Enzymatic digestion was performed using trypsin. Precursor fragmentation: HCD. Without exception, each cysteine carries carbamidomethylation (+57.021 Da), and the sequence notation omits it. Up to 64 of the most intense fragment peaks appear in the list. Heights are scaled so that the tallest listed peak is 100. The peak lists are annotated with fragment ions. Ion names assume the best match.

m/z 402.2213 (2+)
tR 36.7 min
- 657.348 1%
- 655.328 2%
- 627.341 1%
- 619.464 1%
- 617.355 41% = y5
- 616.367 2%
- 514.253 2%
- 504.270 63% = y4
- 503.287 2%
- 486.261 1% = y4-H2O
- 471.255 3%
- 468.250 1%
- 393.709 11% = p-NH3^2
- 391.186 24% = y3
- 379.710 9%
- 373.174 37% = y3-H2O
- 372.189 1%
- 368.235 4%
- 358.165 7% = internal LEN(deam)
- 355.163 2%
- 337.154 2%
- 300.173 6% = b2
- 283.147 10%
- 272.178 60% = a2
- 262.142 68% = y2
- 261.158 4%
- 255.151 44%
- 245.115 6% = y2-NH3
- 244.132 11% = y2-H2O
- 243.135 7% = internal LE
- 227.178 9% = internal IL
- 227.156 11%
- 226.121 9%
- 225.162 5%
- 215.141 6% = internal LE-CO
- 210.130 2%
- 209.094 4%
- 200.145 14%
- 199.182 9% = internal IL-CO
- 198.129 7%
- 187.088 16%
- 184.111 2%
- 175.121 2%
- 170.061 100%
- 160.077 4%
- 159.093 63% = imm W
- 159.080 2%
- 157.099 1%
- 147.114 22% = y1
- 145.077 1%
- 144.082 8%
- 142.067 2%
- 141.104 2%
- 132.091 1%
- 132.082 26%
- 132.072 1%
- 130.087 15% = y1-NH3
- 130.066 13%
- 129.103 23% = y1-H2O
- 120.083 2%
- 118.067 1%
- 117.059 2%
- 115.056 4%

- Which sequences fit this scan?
  WILEN(deam)K 0.99